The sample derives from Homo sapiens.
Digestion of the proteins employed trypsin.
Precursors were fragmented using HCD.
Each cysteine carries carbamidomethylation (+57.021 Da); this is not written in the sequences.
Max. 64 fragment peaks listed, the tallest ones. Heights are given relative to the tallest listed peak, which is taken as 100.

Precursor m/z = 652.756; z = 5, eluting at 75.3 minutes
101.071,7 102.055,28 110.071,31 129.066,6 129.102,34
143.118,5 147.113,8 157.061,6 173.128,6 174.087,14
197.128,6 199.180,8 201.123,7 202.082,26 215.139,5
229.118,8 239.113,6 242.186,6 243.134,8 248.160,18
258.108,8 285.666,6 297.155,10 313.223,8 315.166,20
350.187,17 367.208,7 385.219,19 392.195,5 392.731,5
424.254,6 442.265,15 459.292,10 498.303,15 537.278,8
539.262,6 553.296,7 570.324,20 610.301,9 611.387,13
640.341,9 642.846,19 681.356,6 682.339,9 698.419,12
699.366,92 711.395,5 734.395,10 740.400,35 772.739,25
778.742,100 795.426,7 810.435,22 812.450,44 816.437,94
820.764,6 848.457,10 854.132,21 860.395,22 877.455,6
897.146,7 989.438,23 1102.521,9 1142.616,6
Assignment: KLAEQELLDSNERVQLLHTQNTSLIHTK at M+1 0.90
Modified residues: none
Intensity explained: 77%
Bond coverage: 19 of 27
Precursor neutral mass: 3258.744 Da (M+1 peak)
Order not fixed by the main ion series: K1-L2, N11-Q15, T19-N21
Fragment annotation:
778.742 y20+++
816.437 y21+++
699.366 b6
812.450 b7
740.400 y19+++
129.102 y1-H2O
110.071 immonium H
102.055 immonium E
202.082 int. SN
854.132 y22+++
570.324 b5
385.219 y3
248.160 y2
350.187 b6++
442.265 b4
498.303 y4
174.087 int. SN-CO
611.387 y5
698.419 y6
682.339 b6-NH3
640.341 y11++
147.113 y1
258.108 int. EQ
313.223 b3
229.118 int. LD
243.134 int. EL
553.296 b5-NH3
897.146 y23+++
367.208 y3-H2O
201.123 int. SL
101.071 immonium Q
795.426 b7-NH3
239.113 int. HT
820.764 b21+++
285.666 b5++
1142.616 y10
681.356 b6-H2O
242.186 b2
424.254 b4-H2O
877.455 b15++
173.128 int. SL-CO
215.139 int. EL-CO
711.395 y18+++